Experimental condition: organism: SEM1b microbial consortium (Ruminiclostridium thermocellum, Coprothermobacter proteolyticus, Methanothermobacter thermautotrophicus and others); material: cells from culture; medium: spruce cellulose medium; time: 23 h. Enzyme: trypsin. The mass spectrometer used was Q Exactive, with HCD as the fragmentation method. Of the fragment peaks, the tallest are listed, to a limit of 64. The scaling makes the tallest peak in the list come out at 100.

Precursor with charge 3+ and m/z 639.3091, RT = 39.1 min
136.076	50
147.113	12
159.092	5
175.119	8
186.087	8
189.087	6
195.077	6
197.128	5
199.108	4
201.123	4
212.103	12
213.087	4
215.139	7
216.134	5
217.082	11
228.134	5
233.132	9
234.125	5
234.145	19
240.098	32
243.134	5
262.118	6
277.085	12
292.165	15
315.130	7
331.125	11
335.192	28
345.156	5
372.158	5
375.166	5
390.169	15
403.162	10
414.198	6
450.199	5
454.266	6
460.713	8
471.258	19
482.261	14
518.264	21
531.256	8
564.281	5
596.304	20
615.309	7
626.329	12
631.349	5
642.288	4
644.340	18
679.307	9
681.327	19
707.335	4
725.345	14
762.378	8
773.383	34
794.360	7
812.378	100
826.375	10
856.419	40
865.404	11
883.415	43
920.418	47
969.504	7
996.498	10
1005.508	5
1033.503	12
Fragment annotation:
- 136.076: imm Y
- 147.113: y1
- 189.087: int TS
- 212.103: a2
- 215.139: int LE-CO
- 216.134: y2-H2O
- 217.082: int SE
- 234.125: int NF-CO
- 234.145: y2
- 240.098: b2
- 243.134: int LE
- 262.118: int NF
- 277.085: int EM[+15.9949]
- 292.165: int YK
- 331.125: int SEN
- 335.192: y3
- 372.158: int LEM[+15.9949]-H2O
- 375.166: a3
- 390.169: int LEM[+15.9949]
- 403.162: b3
- 450.199: int NFTS
- 460.713: b7++
- 482.261: y4
- 518.264: int KLEM[+15.9949]
- 531.256: b4
- 596.304: y5
- 626.329: b5-H2O
- 644.340: b5
- 707.335: y6-H2O
- 725.345: y6
- 773.383: b6
- 794.360: y7-H2O
- 812.378: y7
- 856.419: b7-CH4SO
- 865.404: y8-H2O
- 883.415: y8
- 920.418: b7
- 969.504: b8-CH4SO
- 996.498: y9
- 1005.508: a8
- 1033.503: b8
Best match: [-17.0265]-QQYKLEM[+15.9949]IASENFTSK 0.99
Calculated mass: 1914.9033 Da
Precursor error: +1.1 ppm
From protein: Serine hydroxymethyltransferase (glyA, F4LR98)
Taxon: Tepidanaerobacter acetatoxydans
Residues whose order the peaks leave open: Q1-Q2